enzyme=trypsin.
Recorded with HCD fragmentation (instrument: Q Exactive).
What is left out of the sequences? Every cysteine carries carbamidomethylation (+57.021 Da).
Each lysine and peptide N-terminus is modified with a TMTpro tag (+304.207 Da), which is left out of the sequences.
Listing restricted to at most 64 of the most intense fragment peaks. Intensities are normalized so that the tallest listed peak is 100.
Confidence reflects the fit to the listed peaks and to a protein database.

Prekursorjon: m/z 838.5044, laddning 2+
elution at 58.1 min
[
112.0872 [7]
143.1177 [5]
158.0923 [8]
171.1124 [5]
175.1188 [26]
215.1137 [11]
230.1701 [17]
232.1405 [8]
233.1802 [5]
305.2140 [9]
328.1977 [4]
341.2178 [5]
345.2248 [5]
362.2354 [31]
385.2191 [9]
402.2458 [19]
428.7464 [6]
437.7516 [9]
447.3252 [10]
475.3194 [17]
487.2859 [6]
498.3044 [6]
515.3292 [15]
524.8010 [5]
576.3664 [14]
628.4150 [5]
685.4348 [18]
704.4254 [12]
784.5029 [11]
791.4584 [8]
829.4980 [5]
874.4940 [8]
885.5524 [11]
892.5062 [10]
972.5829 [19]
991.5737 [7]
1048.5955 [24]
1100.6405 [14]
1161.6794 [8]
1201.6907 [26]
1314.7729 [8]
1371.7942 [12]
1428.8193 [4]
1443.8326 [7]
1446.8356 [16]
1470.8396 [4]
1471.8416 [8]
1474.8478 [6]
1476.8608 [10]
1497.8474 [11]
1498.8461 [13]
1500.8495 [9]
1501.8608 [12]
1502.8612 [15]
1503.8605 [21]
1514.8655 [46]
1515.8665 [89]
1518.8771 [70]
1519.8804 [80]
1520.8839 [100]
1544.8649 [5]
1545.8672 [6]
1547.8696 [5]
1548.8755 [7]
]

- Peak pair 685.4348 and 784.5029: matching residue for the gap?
  Peak-to-peak difference 99.0681; matches valine (V), residue mass 99.0684.

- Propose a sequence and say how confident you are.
  GLTQSTVGIIGLGR (99%)

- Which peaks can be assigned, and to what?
  imm. R-NH3 (112.0872), y1-NH3 (158.0923), y1 (175.1188), y2-NH3 (215.1137), y2 (232.1405), cleaved tag (305.2140), y3-NH3 (328.1977), int GIIG (341.2178), y3 (345.2248), b1 (362.2354), y4-NH3 (385.2191), y4 (402.2458), a2 (447.3252), b2 (475.3194), y5-NH3 (498.3044), y5 (515.3292), b3 (576.3664), y6 (628.4150), y7 (685.4348), b4 (704.4254), y8 (784.5029), b5 (791.4584), parent-H2O++ (829.4980), b6-H2O (874.4940), y9 (885.5524), b6 (892.5062), y10 (972.5829), b7 (991.5737), b8 (1048.5955), y11 (1100.6405), b9 (1161.6794), y12 (1201.6907), y13 (1314.7729)